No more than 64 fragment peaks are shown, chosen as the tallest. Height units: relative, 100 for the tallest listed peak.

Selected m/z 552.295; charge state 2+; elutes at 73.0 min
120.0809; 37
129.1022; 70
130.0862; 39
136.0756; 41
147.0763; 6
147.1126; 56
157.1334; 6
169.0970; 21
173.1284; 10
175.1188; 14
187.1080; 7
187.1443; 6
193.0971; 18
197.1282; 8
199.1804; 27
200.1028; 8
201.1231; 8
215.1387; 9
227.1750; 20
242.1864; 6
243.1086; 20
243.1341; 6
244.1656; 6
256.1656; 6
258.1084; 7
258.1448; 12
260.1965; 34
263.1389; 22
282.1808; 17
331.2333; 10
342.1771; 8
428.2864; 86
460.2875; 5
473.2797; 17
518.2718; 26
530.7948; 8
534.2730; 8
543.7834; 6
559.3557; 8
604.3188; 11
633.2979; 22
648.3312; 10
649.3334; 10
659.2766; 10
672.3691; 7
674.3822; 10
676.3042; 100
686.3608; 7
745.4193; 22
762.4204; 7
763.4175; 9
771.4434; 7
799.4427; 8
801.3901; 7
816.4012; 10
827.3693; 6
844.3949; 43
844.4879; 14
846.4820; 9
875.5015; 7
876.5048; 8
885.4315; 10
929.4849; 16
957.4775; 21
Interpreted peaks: imm. F (120.0809); y1-H2O (129.1022); y1-NH3 (130.0862); y1 (147.1126); internal-PA (169.0970); y2-H2O (242.1864); b2 (258.1084); y2 (260.1965); internal-PAL (282.1808); y3 (331.2333); y4 (428.2864); y8++ (473.2797); internal-VFRD (518.2718); p-NH3++ (543.7834); b5-NH3 (659.2766); b5 (676.3042); a7 (816.4012); b7-NH3 (827.3693); b7 (844.3949); y7 (846.4820); a8 (929.4849); b8 (957.4775)
Ranking:
#1 (carb)-DVFRDPALK (good)
Formula: C49H78N14O15
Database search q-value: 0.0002
From protein: Large ribosomal subunit protein eL27 (RPL27, P61353)
Organism: Homo sapiens
Measured neutral mass: 1102.575 Da

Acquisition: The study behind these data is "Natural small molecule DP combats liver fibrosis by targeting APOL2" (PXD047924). Material from Homo sapiens was analysed. Sample conditions: strain: LX-2; material: hepatic stellate cells (live-cell labeling); comparison: 20 µM DP-PT probe versus 20 µM DP-PT probe plus 100 µM DP. The proteins had been digested by trypsin. Spectra from Q Exactive, fragmentation method HCD.